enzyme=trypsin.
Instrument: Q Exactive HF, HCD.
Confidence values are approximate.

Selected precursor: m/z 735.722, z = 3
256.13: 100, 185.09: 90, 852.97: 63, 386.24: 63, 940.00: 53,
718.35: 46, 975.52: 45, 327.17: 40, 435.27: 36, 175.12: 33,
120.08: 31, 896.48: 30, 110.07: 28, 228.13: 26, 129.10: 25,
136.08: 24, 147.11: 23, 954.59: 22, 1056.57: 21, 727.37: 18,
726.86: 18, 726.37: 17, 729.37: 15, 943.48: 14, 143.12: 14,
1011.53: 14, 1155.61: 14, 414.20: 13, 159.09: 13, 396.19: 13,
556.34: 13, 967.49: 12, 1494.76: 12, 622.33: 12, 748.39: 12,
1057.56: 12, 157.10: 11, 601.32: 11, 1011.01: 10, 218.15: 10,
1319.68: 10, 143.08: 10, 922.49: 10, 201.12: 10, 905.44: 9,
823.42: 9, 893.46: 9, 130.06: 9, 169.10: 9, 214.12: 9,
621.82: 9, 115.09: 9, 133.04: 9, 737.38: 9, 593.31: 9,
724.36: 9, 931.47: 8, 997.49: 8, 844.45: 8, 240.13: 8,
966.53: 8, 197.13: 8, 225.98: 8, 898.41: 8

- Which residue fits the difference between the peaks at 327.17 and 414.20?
  The gap comes to 87.03. The residue that fits is serine (S), residue mass 87.03.

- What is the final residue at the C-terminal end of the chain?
  K (lysine).

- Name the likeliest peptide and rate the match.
  (+42.01)-AAAASSPLTTHVLNTGDGIPAAK - firm, 99%

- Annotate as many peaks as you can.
  110.07 [immonium H], 115.09 [AA-CO internal], 129.10 [y1-H2O], 143.08 [AA internal], 147.11 [y1], 157.10 [a2], 169.10 [PA internal], 185.09 [b2], 201.12 [y2-NH3], 214.12 [AAA internal], 218.15 [y2], 228.13 [a3], 240.13 [PAA internal], 256.13 [b3], 327.17 [b4], 386.24 [y4], 396.19 [b5-H2O], 414.20 [b5], 556.34 [y6], 844.45 [y17-NH3 2+], 852.97 [y17 2+], 896.48 [y18 2+], 940.00 [y19 2+], 943.48 [y10], 966.53 [y20-H2O 2+], 975.52 [y20 2+], 1056.57 [y11]

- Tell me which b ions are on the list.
  b2, b3, b4 and b5.